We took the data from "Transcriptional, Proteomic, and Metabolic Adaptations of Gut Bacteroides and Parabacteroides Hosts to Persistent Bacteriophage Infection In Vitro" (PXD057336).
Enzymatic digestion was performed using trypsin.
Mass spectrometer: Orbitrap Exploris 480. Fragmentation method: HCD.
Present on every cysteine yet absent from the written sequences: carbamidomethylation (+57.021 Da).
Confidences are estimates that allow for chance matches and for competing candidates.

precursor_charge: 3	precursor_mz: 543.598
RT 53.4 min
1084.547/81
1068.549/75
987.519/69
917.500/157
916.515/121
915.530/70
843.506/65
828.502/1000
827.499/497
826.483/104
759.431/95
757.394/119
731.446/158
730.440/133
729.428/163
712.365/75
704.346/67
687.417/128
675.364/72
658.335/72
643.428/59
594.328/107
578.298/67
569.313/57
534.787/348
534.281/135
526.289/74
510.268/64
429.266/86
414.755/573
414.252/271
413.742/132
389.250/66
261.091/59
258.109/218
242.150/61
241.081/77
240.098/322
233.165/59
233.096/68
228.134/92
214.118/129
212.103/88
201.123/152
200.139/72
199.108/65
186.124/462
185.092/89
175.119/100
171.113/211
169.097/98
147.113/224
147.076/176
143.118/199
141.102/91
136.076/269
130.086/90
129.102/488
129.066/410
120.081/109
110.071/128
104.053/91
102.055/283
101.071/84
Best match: NVEMAPTEVVQM(ox)HK (90%)
Modifications: oxidation on M12
Bond coverage: 5 of 13
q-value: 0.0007
Measured neutral mass: 1627.772 Da
Order not fixed by the main ion series: N1-V2, E3-M4, P6-V9, V10-H13
Interpreted peaks: y1 147.113, y5 658.335, y9 1084.547, y10++ 578.298, b2 214.118, y1-H2O 129.102, y1-NH3 130.086, a2 186.124, Imm-Q 101.071, Imm-E 102.055, Imm-M 104.053, Imm-H 110.071